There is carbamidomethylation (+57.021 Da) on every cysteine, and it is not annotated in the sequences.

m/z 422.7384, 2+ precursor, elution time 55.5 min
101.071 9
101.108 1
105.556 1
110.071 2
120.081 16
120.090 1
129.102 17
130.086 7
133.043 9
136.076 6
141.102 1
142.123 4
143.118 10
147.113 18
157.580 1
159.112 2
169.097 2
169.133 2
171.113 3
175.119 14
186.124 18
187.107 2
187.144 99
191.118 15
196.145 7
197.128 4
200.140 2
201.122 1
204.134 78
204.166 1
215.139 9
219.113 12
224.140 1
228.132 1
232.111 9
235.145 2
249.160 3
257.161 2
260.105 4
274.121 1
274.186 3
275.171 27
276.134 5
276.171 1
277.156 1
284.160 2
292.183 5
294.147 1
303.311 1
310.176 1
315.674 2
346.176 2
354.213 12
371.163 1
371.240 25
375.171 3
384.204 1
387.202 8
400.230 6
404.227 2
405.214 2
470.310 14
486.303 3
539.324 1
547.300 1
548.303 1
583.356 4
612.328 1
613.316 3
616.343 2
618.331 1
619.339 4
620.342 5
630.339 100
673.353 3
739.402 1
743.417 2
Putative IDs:
#1 TICVPVR (prob. 99%)
Mods: only the fixed ones
Chemical formula: C36H65N11O10S
Mass error: -1.7 ppm
Share of listed intensity explained: 48%
Peak annotations: 175.119 [y1]; 274.186 [y2]; 371.240 [y3]; 470.310 [y4]; 630.339 [y5]; 315.674 [y5++]; 743.417 [y6]; 215.139 [b2]; 375.171 [b3]; 257.161 [y2-NH3]; 354.213 [y3-NH3]; 613.316 [y5-NH3]; 197.128 [b2-H2O]; 187.144 [a2]; 232.111 [int CV-CO]; 260.105 [int CV]; 274.121 [int IC]; 133.043 [imm C(cam)]

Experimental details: Protein digestion was performed with trypsin. Fragmentation type: HCD.